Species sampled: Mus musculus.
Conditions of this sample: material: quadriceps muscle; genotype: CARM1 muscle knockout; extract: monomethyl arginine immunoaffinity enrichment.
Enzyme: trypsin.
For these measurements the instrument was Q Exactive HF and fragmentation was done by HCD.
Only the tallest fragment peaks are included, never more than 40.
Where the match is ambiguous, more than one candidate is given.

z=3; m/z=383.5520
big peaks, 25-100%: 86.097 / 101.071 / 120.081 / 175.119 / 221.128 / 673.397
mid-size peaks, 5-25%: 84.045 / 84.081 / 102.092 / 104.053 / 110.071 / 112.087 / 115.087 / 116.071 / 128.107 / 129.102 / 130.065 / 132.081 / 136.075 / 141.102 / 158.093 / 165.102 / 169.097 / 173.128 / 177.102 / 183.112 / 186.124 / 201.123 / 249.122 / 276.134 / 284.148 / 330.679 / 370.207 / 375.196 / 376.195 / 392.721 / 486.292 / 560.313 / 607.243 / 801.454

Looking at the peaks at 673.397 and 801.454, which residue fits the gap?
Between the peaks lies a gap of 128.057, matching glutamine (Q), for which the residue mass is 128.059.

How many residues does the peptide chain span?
Length: 9 residues.

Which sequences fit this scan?
VTFQLK(+57.02)AER
Posterior probability: 0.90

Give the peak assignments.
{"Imm-E-H2O": 84.045, "Imm-L/I": 86.097, "Imm-Q": 101.071, "Imm-R-NH3": 112.087, "Imm-F": 120.081, "y1-NH3": 158.093, "a2": 173.128, "y1": 175.119, "b2-H2O": 183.112, "b2": 201.123, "internal TF-CO": 221.128, "internal TF": 249.122, "internal FQ": 276.134, "y3": 375.196, "y6-NH3++": 392.721, "y4": 560.313, "y5": 673.397, "y6": 801.454}

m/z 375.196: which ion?
The peak at m/z 375.196 belongs to y3, i.e. the last 3 residues (AER), charge 1+.

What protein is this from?
Myosin-2 (Myh2, G3UW82), residues 276 to 284; it is shared, with other genes numbering 4.

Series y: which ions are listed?
y1, y3, y4, y5 and y6.